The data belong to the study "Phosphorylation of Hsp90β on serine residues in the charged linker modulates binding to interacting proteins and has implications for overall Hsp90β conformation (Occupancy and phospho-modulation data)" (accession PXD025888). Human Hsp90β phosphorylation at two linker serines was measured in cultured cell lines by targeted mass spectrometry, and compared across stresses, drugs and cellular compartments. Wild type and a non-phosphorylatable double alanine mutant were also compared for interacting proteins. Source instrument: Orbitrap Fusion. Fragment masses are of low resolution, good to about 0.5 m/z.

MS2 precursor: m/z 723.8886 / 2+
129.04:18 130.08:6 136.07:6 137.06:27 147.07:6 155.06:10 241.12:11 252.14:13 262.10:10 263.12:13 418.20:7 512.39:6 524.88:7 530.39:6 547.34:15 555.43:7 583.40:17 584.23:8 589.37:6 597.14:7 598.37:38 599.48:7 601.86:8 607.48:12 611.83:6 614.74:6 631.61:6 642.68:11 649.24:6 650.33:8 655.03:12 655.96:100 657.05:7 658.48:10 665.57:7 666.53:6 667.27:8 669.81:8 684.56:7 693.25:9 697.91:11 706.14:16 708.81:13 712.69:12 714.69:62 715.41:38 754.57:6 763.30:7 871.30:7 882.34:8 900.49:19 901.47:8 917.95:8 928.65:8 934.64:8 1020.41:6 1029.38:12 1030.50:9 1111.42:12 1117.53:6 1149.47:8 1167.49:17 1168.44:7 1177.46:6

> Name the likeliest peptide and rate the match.
1. IR[Label:13C(6)15N(4)]FQESEER[Label:13C(6)15N(4)]PK[Label:13C(6)15N(2)]	almost certain, 99%

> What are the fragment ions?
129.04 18 ?
130.08 6 ?
136.07 6 ?
137.06 27 y(1)-H2O
147.07 6 ?
155.06 10 y(1)
241.12 11 ?
252.14 13 y(2) or a(2)
262.10 10 b(2)-H2O
263.12 13 b(2)-NH3
418.20 7 y(3)
512.39 6 ?
524.88 7 ?
530.39 6 y(4)-NH3
547.34 15 y(4)
555.43 7 b(4)
583.40 17 ?
584.23 8 ?
589.37 6 ?
597.14 7 ?
598.37 38 b(9)²⁺
599.48 7 ?
601.86 8 ?
607.48 12 ?
611.83 6 ?
614.74 6 ?
631.61 6 ?
642.68 11 ?
649.24 6 ?
650.33 8 ?
655.03 12 ?
655.96 100 ?
657.05 7 ?
658.48 10 y(10)-H2O²⁺ or y(5)-H2O
665.57 7 ?
666.53 6 ?
667.27 8 b(5)-NH3 or y(10)²⁺
669.81 8 ?
684.56 7 b(5)
693.25 9 ?
697.91 11 ?
706.14 16 ?
708.81 13 ?
712.69 12 ?
714.69 62 parent-H2O²⁺
715.41 38 ?
754.57 6 ?
763.30 7 y(6)
871.30 7 ?
882.34 8 b(7)-H2O
900.49 19 b(7)
901.47 8 b(7) isotope
917.95 8 ?
928.65 8 ?
934.64 8 ?
1020.41 6 y(8)
1029.38 12 b(8)
1030.50 9 b(8) isotope
1111.42 12 ?
1117.53 6 ?
1149.47 8 y(9)-H2O
1167.49 17 y(9)
1168.44 7 y(9) isotope
1177.46 6 b(9)-H2O

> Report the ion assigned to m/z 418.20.
m/z 418.20 is y(3): the last 3 residues (RPK), charge 1+.

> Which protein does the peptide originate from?
Heat shock 70 kDa protein 4 (HSPA4, P34932), residues 687 to 697.

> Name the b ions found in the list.
b4, b5, b7, b8 and b9.